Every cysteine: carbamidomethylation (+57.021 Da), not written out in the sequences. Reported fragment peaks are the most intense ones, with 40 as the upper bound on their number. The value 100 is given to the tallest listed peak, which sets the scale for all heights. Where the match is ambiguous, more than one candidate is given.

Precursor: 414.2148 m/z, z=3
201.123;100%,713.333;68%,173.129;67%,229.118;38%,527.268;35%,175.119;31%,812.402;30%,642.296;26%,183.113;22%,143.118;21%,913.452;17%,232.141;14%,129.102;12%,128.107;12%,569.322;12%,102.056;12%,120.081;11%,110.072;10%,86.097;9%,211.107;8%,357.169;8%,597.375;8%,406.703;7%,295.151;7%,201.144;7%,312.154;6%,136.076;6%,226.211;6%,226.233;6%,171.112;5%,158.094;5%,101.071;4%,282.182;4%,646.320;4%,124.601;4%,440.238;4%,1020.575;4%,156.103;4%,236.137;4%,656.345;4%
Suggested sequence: VEVTVADSQHR
Confidence: very strong, 99%
Modified residues: none | Chemical formula: C51H85N17O19 | Precursor mass error: +1.5 ppm | Intensity explained: 66% | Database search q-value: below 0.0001 | Measured neutral mass: 1239.623 Da | Order taken from the database: V1-E2, Q9-H10
Labelled peaks:
101.071	Q immonium
102.056	E immonium
110.072	H immonium
143.118	int VA-CO
158.094	y1-NH3
171.112	int VA
175.119	y1
201.123	a2
211.107	b2-H2O
229.118	b2
295.151	y2-NH3
357.169	y6 2+
406.703	y7 2+
440.238	y3
527.268	y4
642.296	y5
713.333	y6
812.402	y7
913.452	y8

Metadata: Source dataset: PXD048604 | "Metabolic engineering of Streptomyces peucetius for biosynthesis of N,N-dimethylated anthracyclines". Source species: Streptomyces peucetius subsp. caesius. Digestion of the proteins employed trypsin. Measured on Q Exactive HF (HCD).